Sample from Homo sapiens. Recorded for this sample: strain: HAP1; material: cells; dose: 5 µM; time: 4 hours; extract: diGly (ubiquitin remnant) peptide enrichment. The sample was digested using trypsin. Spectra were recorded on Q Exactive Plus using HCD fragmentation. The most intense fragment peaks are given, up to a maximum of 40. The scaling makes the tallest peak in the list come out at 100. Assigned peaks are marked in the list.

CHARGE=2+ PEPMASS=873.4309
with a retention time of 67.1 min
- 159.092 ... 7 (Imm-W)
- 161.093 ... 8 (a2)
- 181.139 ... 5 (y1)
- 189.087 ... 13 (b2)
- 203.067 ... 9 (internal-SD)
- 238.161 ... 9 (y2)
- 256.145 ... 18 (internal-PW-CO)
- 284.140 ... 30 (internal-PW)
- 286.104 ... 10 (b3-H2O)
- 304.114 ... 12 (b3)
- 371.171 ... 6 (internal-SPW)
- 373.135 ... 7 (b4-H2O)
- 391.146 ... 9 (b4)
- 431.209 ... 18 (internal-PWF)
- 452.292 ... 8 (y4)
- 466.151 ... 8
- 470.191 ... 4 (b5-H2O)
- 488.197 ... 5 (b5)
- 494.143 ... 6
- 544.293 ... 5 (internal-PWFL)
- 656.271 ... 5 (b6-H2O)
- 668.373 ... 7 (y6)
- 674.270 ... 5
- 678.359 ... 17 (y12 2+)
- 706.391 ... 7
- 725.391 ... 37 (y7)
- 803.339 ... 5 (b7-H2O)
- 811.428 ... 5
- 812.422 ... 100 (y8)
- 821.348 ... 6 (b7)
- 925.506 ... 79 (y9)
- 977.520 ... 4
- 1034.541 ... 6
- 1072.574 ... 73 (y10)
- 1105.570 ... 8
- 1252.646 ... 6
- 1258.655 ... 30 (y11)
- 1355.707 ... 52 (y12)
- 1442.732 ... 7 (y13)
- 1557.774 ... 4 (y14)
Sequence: TSDSPWFLSGSETLGR(+6.02) (0.99)
Calculated mass: 1744.8364 Da; Error: +6.2 ppm; Explained intensity: 92%; Bond coverage: 12 of 15; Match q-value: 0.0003; Neutral mass: 1744.847 Da